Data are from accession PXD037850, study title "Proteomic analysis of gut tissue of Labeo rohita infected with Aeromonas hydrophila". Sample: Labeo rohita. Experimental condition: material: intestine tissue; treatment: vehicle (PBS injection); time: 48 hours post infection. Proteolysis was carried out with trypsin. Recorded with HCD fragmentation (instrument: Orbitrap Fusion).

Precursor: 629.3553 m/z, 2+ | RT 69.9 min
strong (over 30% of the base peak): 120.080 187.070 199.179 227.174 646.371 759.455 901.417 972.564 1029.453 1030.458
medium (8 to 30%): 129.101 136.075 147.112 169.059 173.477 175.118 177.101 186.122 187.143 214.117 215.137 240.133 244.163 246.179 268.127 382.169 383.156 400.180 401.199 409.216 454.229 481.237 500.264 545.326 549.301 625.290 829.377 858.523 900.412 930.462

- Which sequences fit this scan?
  EGVNVITDALVK
Chance of being right: 0.99
Next best: -

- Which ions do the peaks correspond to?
  y1 147.112, y2 246.179, y5 545.326, y6 646.371, y7 759.455, y8 858.523, y9 972.564, b2 187.070, b4 400.180, y1-18 129.101, b2-18 169.059, b3-18 268.127, b4-18 382.169, b4-17 383.156, b5-18 481.237, int. VN-28 186.122, int. IT-28 187.143, int. VN 214.117, int. IT 215.137, int. ITDA 401.199
Likely interfering peptide: LLEAGFTDSFR, 2+, precursor 628.32. Ions: y1 175.118, b2 227.174, y3 409.216, y5 625.290, y7 829.377, y8 900.412, y9 1029.453